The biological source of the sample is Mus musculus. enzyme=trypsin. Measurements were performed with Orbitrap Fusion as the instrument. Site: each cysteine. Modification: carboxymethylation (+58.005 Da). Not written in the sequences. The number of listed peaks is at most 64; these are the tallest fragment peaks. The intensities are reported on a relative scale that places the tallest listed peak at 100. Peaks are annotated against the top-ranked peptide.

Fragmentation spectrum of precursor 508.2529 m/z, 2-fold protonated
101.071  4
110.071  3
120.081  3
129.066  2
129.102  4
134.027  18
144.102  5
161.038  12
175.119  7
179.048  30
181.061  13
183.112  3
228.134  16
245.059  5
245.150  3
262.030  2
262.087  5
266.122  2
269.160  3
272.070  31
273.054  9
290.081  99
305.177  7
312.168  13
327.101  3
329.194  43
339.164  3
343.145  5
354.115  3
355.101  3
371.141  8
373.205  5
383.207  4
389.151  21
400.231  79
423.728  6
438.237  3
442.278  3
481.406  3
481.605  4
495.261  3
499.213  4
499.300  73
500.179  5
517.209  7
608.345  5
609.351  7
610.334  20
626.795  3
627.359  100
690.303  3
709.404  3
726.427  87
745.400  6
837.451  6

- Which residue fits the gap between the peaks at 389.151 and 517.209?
  Delta = 128.058; match: glutamine (Q) (residue mass 128.059).

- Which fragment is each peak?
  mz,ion
175.119,y_1 +R
329.194,y_3 +PG
400.231,y_4 +A
499.300,y_5 +V
627.359,y_6 +Q
726.427,y_7 +V
290.081,b_2 +CQ
389.151,b_3 +V
517.209,b_4 +Q
312.168,y_3-NH3
383.207,y_4-NH3
610.334,y_6-NH3
709.404,y_7-NH3
272.070,b_2-H2O
273.054,b_2-NH3
371.141,b_3-H2O
500.179,b_4-NH3
134.027,a_1
262.087,a_2
228.134,internal QV
101.071,immonium Q

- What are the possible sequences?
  {"CQVQVAPGR": "99%"}

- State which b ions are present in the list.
  b2, b3 and b4.